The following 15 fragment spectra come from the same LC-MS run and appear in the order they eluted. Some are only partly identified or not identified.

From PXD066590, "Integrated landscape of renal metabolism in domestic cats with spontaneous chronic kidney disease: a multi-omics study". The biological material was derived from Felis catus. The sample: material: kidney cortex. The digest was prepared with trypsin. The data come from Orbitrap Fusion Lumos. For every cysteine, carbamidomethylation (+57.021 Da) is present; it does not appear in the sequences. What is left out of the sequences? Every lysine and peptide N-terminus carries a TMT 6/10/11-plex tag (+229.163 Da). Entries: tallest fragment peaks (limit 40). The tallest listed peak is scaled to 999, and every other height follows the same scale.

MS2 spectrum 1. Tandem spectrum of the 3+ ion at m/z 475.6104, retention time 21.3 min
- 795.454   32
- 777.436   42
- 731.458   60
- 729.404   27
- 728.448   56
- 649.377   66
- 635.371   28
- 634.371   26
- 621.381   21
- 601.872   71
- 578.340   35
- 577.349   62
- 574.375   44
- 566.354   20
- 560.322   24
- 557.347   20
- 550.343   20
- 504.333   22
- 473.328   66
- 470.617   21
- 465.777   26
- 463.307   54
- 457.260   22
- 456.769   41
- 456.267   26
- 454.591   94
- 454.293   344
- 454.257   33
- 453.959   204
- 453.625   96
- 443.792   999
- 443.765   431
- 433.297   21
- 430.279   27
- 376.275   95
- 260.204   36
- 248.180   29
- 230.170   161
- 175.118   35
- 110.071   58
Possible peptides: unknown
Precursor neutral mass: 1423.809 Da

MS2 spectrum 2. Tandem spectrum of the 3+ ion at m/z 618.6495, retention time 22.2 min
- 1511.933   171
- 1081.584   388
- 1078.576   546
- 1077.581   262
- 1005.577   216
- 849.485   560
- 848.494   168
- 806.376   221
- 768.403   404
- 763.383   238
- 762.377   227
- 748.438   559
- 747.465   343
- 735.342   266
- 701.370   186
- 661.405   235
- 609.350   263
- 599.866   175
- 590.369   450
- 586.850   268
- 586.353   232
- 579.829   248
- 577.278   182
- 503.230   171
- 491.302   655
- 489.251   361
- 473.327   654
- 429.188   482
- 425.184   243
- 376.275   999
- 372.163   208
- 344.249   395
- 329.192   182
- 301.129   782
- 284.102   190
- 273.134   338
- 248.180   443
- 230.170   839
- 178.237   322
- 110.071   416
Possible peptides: no confident match
Precursor neutral mass: 1852.927 Da

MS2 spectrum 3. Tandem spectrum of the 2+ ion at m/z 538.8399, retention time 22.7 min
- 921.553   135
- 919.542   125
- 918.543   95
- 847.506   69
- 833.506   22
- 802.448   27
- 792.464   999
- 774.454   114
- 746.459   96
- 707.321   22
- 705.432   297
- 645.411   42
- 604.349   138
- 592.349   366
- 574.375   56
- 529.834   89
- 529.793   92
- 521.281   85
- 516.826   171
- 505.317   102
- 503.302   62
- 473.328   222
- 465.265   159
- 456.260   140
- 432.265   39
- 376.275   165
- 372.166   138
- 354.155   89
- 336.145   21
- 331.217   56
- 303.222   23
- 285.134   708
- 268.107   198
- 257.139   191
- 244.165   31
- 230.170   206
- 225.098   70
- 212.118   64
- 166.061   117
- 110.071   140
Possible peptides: unknown
Precursor neutral mass: 1075.665 Da

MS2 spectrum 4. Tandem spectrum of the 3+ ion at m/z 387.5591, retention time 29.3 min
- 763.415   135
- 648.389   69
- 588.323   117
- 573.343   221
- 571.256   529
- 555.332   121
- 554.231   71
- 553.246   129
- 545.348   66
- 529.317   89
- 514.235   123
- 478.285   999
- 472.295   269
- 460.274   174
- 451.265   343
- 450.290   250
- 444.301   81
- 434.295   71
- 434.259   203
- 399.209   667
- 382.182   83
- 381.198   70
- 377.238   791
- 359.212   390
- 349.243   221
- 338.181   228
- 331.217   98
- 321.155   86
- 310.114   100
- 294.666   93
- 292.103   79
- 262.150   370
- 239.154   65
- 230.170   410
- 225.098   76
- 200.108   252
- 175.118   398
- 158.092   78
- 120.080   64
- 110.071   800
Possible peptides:
1. ELTHIYR, high
Mods: only the fixed ones | Precursor mass error: +0.2 ppm | Precursor neutral mass: 1159.655 Da
Fragment annotation: 110.071 H immonium, 158.092 y1-NH3, 175.118 y1, 230.170 cleaved tag, 294.666 y4(2+), 321.155 y2-NH3, 331.217 a1, 338.181 y2, 359.212 b1, 444.301 a2, 451.265 y3, 472.295 b2, 545.348 a3, 555.332 b3-H2O, 573.343 b3, 588.323 y4
Another precursor seems to contribute: FTIGDHSR (3+), giving 262.150 y2, 399.209 y3, 478.285 b2, 514.235 y4, 571.256 y5, 648.389 b4, 763.415 b5

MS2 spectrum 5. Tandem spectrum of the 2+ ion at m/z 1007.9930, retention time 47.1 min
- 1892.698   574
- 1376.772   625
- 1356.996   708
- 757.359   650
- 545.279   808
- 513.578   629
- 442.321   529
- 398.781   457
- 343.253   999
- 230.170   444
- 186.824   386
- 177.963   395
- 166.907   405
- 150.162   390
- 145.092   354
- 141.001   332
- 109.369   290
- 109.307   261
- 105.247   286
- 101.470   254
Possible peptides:
1. LVAGEMGQNEPDQGGQR, high
Mods: only the fixed ones | Precursor mass error: -1.3 ppm | Precursor neutral mass: 2013.971 Da
Fragment annotation: 230.170 cleaved tag, 343.253 b1, 442.321 b2, 545.279 y5, 757.359 y7

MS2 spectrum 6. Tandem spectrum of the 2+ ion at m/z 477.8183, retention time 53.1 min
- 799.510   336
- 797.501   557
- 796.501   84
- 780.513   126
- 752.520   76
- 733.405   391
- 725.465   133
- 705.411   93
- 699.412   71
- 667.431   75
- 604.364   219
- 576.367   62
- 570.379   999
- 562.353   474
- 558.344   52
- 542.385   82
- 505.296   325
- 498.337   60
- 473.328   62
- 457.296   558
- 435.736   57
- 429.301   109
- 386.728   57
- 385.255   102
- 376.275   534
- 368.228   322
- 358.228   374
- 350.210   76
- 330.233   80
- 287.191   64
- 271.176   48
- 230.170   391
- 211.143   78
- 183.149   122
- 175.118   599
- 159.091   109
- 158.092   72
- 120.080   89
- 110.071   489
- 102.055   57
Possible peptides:
1. GAVLPIR, high
Mods: only the fixed ones | Precursor mass error: -0.5 ppm | Precursor neutral mass: 953.622 Da
Fragment annotation: 158.092 y1-NH3, 175.118 y1, 183.149 internal LP-CO, 211.143 internal LP, 230.170 cleaved tag, 271.176 y2-NH3, 287.191 b1, 330.233 a2, 358.228 b2, 368.228 y3-NH3, 385.255 y3, 429.301 a3, 457.296 b3, 498.337 y4, 542.385 a4, 570.379 b4, 667.431 b5, 752.520 a6, 780.513 b6

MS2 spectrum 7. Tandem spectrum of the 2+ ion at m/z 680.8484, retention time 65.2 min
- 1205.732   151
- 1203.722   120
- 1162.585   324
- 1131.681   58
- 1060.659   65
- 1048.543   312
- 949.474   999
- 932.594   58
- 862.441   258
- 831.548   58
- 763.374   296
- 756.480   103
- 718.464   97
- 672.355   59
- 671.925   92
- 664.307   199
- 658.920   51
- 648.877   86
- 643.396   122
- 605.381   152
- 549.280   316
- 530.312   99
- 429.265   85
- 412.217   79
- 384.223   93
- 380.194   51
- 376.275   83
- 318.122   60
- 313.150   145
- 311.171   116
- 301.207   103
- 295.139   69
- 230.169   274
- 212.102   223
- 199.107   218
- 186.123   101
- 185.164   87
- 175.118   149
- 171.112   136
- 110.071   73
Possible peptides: unassigned
Precursor neutral mass: 1359.682 Da

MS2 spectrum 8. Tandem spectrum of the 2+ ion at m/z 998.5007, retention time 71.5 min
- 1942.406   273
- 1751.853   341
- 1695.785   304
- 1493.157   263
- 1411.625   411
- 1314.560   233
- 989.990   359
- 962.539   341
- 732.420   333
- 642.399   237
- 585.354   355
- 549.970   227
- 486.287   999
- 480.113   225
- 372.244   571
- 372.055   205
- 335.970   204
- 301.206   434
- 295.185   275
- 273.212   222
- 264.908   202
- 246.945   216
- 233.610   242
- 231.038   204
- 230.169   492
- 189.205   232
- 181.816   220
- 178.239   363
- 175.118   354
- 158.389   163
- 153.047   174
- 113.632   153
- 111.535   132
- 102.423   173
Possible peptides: no peptide assigned
Precursor neutral mass: 1994.987 Da

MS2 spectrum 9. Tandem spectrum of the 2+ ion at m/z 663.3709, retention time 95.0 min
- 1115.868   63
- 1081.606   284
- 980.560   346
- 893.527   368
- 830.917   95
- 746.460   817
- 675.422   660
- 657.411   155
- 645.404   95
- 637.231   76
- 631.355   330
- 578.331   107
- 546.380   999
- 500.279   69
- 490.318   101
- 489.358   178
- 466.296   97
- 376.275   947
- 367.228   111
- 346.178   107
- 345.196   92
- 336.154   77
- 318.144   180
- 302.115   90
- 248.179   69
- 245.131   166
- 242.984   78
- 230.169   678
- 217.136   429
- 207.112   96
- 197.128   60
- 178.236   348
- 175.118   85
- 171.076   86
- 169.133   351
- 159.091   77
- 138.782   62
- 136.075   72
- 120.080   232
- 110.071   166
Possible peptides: unidentified
Precursor neutral mass: 1324.727 Da

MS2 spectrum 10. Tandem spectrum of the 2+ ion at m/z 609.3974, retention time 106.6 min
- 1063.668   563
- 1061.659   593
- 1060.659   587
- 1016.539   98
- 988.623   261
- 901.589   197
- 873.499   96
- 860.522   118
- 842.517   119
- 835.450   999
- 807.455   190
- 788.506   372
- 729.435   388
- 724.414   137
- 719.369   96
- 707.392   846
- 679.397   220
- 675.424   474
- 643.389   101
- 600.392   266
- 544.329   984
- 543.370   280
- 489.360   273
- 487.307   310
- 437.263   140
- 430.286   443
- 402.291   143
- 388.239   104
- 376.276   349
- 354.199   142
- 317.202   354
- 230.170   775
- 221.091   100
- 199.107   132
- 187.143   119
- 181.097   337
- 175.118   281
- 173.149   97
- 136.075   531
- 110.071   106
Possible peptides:
1. SILGELK, high
Mods: only the fixed ones | Precursor mass error: +0.5 ppm | Precursor neutral mass: 1216.780 Da
Fragment annotation: 230.170 cleaved tag, 317.202 b1, 376.276 y1, 402.291 a2, 430.286 b2, 489.360 y2, 543.370 b3, 600.392 b4, 675.424 y4, 729.435 b5, 788.506 y5, 842.517 b6, 901.589 y6

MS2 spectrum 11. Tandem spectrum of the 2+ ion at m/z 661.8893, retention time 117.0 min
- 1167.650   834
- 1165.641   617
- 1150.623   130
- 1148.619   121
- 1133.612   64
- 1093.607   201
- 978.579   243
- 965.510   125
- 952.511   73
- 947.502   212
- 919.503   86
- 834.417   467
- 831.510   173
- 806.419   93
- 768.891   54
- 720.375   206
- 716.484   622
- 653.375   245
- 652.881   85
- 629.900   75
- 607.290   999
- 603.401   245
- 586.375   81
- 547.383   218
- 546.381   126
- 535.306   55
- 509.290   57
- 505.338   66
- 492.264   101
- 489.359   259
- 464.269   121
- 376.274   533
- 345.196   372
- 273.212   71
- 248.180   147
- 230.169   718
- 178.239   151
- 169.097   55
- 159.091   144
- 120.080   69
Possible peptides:
1. DEFVNIK, very low
2. DFEVNIK, very low
Two adjacent residues could be the other way round.
Precursor neutral mass: 1321.764 Da
Fragment annotation (best match): 120.080 F immonium, 230.169 cleaved tag, 345.196 b1, 376.274 y1, 489.359 y2, 586.375 y3-NH3, 603.401 y3, 652.881 precursor-H2O(2+), 653.375 precursor-NH3(2+), 720.375 b4, 806.419 a5, 834.417 b5, 919.503 a6, 947.502 b6, 978.579 y6

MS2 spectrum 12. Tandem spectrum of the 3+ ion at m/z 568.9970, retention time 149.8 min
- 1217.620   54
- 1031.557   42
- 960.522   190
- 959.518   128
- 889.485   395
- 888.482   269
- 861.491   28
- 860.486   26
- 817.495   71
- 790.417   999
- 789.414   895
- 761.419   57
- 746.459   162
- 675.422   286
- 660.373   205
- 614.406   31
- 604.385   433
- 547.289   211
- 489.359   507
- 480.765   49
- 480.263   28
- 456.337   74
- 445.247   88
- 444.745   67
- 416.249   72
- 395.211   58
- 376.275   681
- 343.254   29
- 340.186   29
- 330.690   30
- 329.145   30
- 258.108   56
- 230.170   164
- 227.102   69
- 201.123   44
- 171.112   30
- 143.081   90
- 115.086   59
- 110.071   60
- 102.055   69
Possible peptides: no confident match
Precursor neutral mass: 1703.969 Da

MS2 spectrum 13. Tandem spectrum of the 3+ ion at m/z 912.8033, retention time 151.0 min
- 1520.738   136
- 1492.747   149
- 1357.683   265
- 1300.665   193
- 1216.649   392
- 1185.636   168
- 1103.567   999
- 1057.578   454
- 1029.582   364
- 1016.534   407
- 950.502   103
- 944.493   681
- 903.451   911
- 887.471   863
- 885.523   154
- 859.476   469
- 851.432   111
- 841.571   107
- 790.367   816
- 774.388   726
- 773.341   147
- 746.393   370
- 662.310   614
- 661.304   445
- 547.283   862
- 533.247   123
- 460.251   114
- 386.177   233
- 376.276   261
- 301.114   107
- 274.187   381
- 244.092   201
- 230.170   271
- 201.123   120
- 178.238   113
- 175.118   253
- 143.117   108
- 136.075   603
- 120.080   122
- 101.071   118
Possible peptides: none found
Precursor neutral mass: 2735.388 Da

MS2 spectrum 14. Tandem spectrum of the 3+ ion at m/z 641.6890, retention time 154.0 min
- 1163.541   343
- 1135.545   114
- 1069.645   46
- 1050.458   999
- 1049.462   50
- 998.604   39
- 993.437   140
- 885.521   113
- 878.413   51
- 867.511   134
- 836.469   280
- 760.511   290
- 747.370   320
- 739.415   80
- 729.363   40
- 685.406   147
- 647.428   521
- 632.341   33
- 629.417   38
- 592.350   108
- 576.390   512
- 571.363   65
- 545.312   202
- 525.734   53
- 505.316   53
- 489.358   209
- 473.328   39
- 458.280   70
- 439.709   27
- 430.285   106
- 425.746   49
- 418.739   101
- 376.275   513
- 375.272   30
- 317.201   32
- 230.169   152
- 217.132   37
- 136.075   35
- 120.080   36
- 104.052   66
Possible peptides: unassigned
Precursor neutral mass: 1922.045 Da

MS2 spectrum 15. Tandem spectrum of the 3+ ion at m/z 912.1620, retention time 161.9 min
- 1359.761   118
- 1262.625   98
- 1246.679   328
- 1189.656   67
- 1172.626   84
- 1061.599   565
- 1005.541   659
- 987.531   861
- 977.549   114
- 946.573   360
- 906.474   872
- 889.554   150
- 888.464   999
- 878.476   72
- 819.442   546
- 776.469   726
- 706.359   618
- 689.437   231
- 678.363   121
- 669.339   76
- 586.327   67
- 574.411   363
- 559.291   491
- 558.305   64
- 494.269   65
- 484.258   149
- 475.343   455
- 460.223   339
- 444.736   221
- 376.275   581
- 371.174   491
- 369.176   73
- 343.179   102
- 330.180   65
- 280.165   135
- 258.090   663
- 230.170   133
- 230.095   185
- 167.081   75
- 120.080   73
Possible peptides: not identified
Precursor neutral mass: 2733.464 Da